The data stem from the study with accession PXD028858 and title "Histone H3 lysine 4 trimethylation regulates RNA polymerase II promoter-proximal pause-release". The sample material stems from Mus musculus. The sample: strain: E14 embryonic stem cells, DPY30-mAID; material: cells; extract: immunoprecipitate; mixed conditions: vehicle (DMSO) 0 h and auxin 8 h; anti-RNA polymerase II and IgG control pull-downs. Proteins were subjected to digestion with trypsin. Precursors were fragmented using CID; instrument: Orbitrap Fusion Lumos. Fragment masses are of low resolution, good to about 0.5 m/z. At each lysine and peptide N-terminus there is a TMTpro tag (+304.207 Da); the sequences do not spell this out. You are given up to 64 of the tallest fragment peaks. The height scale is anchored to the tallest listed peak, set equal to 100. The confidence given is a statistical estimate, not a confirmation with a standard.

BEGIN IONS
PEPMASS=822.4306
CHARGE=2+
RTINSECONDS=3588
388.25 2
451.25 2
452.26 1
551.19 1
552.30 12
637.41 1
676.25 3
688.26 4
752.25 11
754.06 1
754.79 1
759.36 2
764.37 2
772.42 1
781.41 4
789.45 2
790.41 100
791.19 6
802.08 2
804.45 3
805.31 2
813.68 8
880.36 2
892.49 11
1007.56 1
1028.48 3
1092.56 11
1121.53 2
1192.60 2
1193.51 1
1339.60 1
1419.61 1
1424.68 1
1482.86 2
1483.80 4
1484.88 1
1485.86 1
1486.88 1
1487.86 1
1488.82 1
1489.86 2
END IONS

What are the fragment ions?
451.25 [y1 +K], 552.30 [y2 +T], 764.37 [y4 +PD], 892.49 [y6 +AG], 1121.53 [y8 +ND], 752.25 [b4], 880.36 [b6 +AG], 1092.56 [b8 +PD], 804.45 [y5-NH3]

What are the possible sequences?
M[Oxidation]ANDAGPDTK
Confidence: secure

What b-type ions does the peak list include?
b4, b6 and b8.